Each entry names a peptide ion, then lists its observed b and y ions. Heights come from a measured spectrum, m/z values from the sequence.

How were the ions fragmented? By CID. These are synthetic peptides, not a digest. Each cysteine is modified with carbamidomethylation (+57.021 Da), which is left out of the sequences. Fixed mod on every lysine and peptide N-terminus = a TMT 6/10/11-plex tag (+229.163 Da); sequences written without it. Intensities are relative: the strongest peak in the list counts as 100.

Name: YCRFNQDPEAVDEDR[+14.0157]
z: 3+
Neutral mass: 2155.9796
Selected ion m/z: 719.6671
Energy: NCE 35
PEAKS
x=304.162 | h=3.0 | ann=y2
x=433.204 | h=5.0 | ann=y3
x=549.771 | h=1.0 | ann=b6^2+
x=607.285 | h=100.0 | ann=b7^2+
x=647.299 | h=1.0 | ann=y5
x=755.851 | h=4.0 | ann=b10^2+
x=805.385 | h=2.0 | ann=b11^2+
x=862.899 | h=13.0 | ann=b12^2+
x=927.420 | h=8.0 | ann=b13^2+
x=944.432 | h=33.0 | ann=y8
x=984.933 | h=11.0 | ann=b14^2+
x=1059.459 | h=1.0 | ann=y9
x=1213.562 | h=2.0 | ann=b7
END

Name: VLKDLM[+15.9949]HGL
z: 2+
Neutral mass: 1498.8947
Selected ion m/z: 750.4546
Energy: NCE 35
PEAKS
x=237.112 | h=5.0 | ann=y4^2+
x=326.182 | h=13.0 | ann=y3
x=329.239 | h=6.0 | ann=b1
x=442.323 | h=3.0 | ann=b2
x=457.807 | h=23.0 | ann=b4^2+
x=473.218 | h=6.0 | ann=y4
x=514.349 | h=9.0 | ann=b5^2+
x=529.797 | h=3.0 | ann=y7^2+
x=586.302 | h=23.0 | ann=y5
x=587.867 | h=14.0 | ann=b6^2+
x=656.397 | h=33.0 | ann=b7^2+
x=684.907 | h=100.0 | ann=b8^2+
x=701.329 | h=64.0 | ann=y6
x=799.581 | h=7.0 | ann=b3
x=914.608 | h=43.0 | ann=b4
x=1027.692 | h=9.0 | ann=b5
x=1058.587 | h=5.0 | ann=y7
x=1171.671 | h=7.0 | ann=y8
x=1174.727 | h=8.0 | ann=b6
END

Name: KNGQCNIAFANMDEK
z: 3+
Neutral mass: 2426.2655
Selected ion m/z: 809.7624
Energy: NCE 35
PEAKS
x=376.276 | h=30.9 | ann=y1
x=433.218 | h=3.7 | ann=y5^2+
x=443.779 | h=9.9 | ann=b4^2+
x=505.318 | h=30.9 | ann=y2
x=523.794 | h=2.5 | ann=b5^2+
x=577.789 | h=1.2 | ann=y8^2+
x=580.816 | h=58.0 | ann=b6^2+
x=587.428 | h=7.4 | ann=b1
x=620.345 | h=27.1 | ann=y3
x=634.331 | h=8.6 | ann=y9^2+
x=637.358 | h=65.4 | ann=b7^2+
x=672.877 | h=100.0 | ann=b8^2+
x=691.353 | h=6.2 | ann=y10^2+
x=701.471 | h=6.2 | ann=b2
x=746.411 | h=58.0 | ann=b9^2+
x=751.386 | h=24.7 | ann=y4
x=758.492 | h=11.1 | ann=b3
x=771.368 | h=7.4 | ann=y11^2+
x=781.929 | h=74.1 | ann=b10^2+
x=838.951 | h=43.2 | ann=b11^2+
x=863.908 | h=1.2 | ann=y13^2+
x=865.429 | h=32.1 | ann=y5
x=886.551 | h=4.9 | ann=b4
x=904.471 | h=19.8 | ann=b12^2+
x=920.930 | h=7.4 | ann=y14^2+
x=936.466 | h=33.3 | ann=y6
x=961.984 | h=59.3 | ann=b13^2+
x=1026.506 | h=16.1 | ann=b14^2+
x=1046.582 | h=3.7 | ann=b5
x=1083.534 | h=30.9 | ann=y7
x=1154.571 | h=29.6 | ann=y8
x=1160.625 | h=6.2 | ann=b6
x=1267.655 | h=3.7 | ann=y9
x=1273.709 | h=4.9 | ann=b7
x=1344.746 | h=4.9 | ann=b8
x=1381.698 | h=2.5 | ann=y10
x=1562.851 | h=1.2 | ann=b10
END

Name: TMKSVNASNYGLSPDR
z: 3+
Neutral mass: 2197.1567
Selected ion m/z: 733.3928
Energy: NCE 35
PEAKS
x=331.218 | h=8.0 | ann=b1
x=387.199 | h=8.0 | ann=y3
x=410.262 | h=14.0 | ann=b3^2+
x=453.778 | h=25.0 | ann=b4^2+
x=461.225 | h=1.0 | ann=y8^2+
x=462.258 | h=4.0 | ann=b2
x=474.231 | h=12.0 | ann=y4
x=503.312 | h=42.0 | ann=b5^2+
x=504.741 | h=4.0 | ann=y9^2+
x=540.259 | h=2.0 | ann=y10^2+
x=560.333 | h=30.0 | ann=b6^2+
x=587.315 | h=7.0 | ann=y5
x=595.852 | h=28.0 | ann=b7^2+
x=597.281 | h=4.0 | ann=y11^2+
x=639.368 | h=30.0 | ann=b8^2+
x=644.336 | h=27.0 | ann=y6
x=646.815 | h=6.0 | ann=y12^2+
x=690.331 | h=5.0 | ann=y13^2+
x=696.389 | h=61.0 | ann=b9^2+
x=777.921 | h=28.0 | ann=b10^2+
x=806.432 | h=59.0 | ann=b11^2+
x=807.400 | h=28.0 | ann=y7
x=819.516 | h=4.0 | ann=b3
x=862.974 | h=47.0 | ann=b12^2+
x=868.960 | h=10.0 | ann=y14^2+
x=906.548 | h=63.0 | ann=b4
x=921.442 | h=17.0 | ann=y8
x=934.480 | h=25.0 | ann=y15^2+
x=955.016 | h=3.0 | ann=b14^2+
x=1005.617 | h=8.0 | ann=b5
x=1008.474 | h=17.0 | ann=y9
x=1012.530 | h=100.0 | ann=b15^2+
x=1079.512 | h=10.0 | ann=y10
x=1119.660 | h=4.0 | ann=b6
x=1190.697 | h=3.0 | ann=b7
x=1193.555 | h=23.0 | ann=y11
x=1277.729 | h=2.0 | ann=b8
x=1292.623 | h=5.0 | ann=y12
x=1379.655 | h=3.0 | ann=y13
x=1391.772 | h=1.0 | ann=b9
x=1554.835 | h=1.0 | ann=b10
x=1867.953 | h=1.0 | ann=y15
END

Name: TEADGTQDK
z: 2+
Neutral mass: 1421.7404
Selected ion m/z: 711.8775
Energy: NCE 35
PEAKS
x=331.218 | h=7.0 | ann=b1
x=376.276 | h=49.0 | ann=y1
x=460.260 | h=14.0 | ann=b2
x=482.251 | h=1.0 | ann=y7^2+
x=491.303 | h=11.0 | ann=y2
x=531.298 | h=12.0 | ann=b3
x=546.772 | h=2.0 | ann=y8^2+
x=619.361 | h=10.0 | ann=y3
x=646.325 | h=100.0 | ann=b4
x=703.346 | h=43.0 | ann=b5
x=720.409 | h=2.0 | ann=y4
x=777.430 | h=83.0 | ann=y5
x=804.394 | h=4.0 | ann=b6
x=892.457 | h=9.0 | ann=y6
x=932.452 | h=5.0 | ann=b7
x=963.494 | h=13.0 | ann=y7
x=1047.479 | h=51.0 | ann=b8
x=1092.537 | h=5.0 | ann=y8
END